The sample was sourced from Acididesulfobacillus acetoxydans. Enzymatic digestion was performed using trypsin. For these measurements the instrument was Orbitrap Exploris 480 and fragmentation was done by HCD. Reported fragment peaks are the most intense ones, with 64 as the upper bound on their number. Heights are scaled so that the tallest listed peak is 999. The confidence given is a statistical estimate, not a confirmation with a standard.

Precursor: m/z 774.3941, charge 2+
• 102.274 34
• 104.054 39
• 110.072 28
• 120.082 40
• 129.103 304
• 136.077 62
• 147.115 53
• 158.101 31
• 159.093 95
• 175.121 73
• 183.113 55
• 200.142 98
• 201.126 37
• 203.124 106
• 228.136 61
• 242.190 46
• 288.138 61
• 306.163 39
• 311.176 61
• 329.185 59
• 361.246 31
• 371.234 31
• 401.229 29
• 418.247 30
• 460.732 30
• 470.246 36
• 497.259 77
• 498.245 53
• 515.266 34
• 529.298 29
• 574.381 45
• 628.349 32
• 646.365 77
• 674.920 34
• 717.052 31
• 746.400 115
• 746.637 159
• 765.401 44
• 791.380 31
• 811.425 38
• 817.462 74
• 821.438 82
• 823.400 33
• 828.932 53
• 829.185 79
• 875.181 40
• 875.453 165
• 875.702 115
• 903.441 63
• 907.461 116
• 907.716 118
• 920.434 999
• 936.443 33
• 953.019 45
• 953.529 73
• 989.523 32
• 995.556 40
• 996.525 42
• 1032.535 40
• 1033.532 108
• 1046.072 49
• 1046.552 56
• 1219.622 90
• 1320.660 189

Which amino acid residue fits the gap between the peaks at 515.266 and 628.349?
Observed 113.083, residue mass 113.084, matched to leucine or isoleucine (L/I).

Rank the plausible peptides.
QVTWIPAYGPEMR, 99%

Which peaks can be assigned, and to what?
  104.054 immonium M
  136.077 immonium Y
  159.093 immonium W
  175.121 y1
  200.142 a2
  228.136 b2
  306.163 y2
  311.176 b3-H2O
  329.185 b3
  497.259 b4-H2O
  498.245 b4-NH3
  515.266 b4
  628.349 b5
  765.401 prec-H2O²⁺
  920.434 y8
  1033.532 y9
  1219.622 y10
  1320.660 y11

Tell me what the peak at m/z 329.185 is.
The ion observed at m/z 329.185 is b3. It represents the first 3 residues (QVT), charge 1+.

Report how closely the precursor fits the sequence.
Taking 774.3874 as the calculated m/z, the error equals +8.7 ppm.

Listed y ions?
y1, y2, y8, y9, y10 and y11.